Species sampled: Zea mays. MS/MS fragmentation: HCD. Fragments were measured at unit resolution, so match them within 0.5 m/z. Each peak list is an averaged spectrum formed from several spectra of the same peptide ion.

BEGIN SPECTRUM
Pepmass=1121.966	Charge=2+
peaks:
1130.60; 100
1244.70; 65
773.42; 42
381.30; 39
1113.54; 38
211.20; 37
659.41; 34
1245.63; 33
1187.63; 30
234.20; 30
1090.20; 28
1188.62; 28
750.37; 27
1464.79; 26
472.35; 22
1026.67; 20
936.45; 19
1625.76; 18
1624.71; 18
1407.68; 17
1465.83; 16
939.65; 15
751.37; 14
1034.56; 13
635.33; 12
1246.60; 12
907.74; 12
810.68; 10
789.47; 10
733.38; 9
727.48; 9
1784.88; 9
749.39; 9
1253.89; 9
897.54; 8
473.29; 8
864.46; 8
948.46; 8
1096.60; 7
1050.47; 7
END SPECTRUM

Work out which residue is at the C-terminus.
K (lysine).

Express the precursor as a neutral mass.
2241.917 Da. Working: subtract the proton mass 1.00728 from the m/z, then multiply by 2.

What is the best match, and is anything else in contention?
PLM(ox)TC(cam)C(cam)GYGGPPYNYDFSK 99%

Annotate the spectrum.
234.20 y2 | 381.30 y3 | 659.41 y5 | 773.42 y6 | 936.45 y7 | 1130.60 y9 | 1187.63 y10 | 1244.70 y11 | 1407.68 y12 | 1464.79 y13 | 1624.71 y14 | 1784.88 y15 | 211.20 b2 | 1096.60 b10-NH3 | 1188.62 y10 M+1 | 1245.63 y11 M+1 | 1465.83 y13 M+1 | 1625.76 y14 M+1